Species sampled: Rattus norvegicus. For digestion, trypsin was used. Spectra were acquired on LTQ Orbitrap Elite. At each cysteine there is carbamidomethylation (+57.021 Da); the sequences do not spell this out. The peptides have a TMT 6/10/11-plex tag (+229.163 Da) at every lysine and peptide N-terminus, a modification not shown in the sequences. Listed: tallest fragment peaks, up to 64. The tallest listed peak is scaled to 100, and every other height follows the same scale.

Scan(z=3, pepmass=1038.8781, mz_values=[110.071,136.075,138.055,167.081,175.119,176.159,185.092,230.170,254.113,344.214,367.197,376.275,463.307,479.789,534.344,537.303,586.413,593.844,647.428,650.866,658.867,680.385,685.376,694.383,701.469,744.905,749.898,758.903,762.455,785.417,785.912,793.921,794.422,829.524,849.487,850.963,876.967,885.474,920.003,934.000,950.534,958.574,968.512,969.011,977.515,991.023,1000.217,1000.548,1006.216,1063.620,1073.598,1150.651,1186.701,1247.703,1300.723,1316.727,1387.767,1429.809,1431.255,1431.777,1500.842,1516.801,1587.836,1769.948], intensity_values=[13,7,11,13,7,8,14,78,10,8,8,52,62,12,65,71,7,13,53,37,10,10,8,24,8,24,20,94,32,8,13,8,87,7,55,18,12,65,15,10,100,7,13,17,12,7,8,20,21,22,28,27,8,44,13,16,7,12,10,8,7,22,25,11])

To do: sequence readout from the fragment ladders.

Taking the precursor at m/z 1038.8781 with its charge of 3+, we get a neutral mass of 3113.612 Da.

Reading the y ions from the C-terminus, with water plus a proton (19.018) as the start:
y1 376.275: +357.257 = K(+229.16)
y2 463.307: +87.032 = S
y3 534.344: +71.037 = A
y4 647.428: +113.084 = L/I
y5 762.455: +115.027 = D
y6 849.487: +87.032 = S
y7 950.534: +101.047 = T
y8 1063.620: +113.086 = L/I
y9 1150.651: +87.031 = S
y10 1247.703: +97.052 = P
Taking the last y ion from MH+ leaves 1866.92 = a gap, left open

b ions read from the N-terminal end; the starting point is a proton (1.007):
b1 344.214: +343.207 = N with the terminal +229.16
b2 701.469: +357.255 = K(+229.16)
b3 829.524: +128.055 = Q
b4 958.574: +129.050 = E
b5 1073.598: +115.024 = D
b7 1300.723: +227.125 = a gap, perhaps A + R, or L/I + N, or Q + V
b8 1387.767: +87.044 = S
b9 1516.801: +129.034 = E
b10 1587.836: +71.035 = A

Across the two ladders, b 1587.836 to the complement of y 1247.703: 280.09 = a gap, left open

These steps get as far as NKQED<gap 227.125>SEA<gap 280.09>PSLTSDLASK, leaving the gaps open. L = Leu or Ile.

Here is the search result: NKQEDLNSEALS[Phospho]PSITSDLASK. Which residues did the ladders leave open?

The gap of 227.125 is LN, calculated 227.127.
The gap of 280.09 is LS[Phospho], calculated 280.082.
The whole peptide comes to 3113.610 Da, against 3113.612 measured.

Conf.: 99%
Marked peaks: 167.08 = PS-18 internal; 185.09 = PS internal; 230.17 = cleaved tag; 344.21 = b1; 376.28 = y1; 463.31 = y2; 479.79 = b4(2+); 534.34 = y3; 537.30 = b5(2+); 593.84 = b6(2+); 647.43 = y4; 650.87 = b7(2+); 658.87 = y11-98(2+); 685.38 = b8-18(2+); 694.38 = b8(2+); 701.47 = b2; 749.90 = b9-18(2+); 758.90 = b9(2+); 762.46 = y5; 785.42 = b10-18(2+); 785.91 = b10-17(2+); 794.42 = b10(2+); 829.52 = b3; 849.49 = y6; 850.96 = b11(2+); 885.47 = b12-98(2+); 934.00 = b13-98(2+); 950.53 = y7; 958.57 = b4; 977.52 = b14-98(2+); 1006.22 = prec-98(3+); 1063.62 = y8; 1073.60 = b5; 1150.65 = y9; 1247.70 = y10; 1300.72 = b7; 1316.73 = y11-98; 1387.77 = b8; 1429.81 = y12-98; 1500.84 = y13-98; 1516.80 = b9; 1587.84 = b10; 1769.95 = b12-98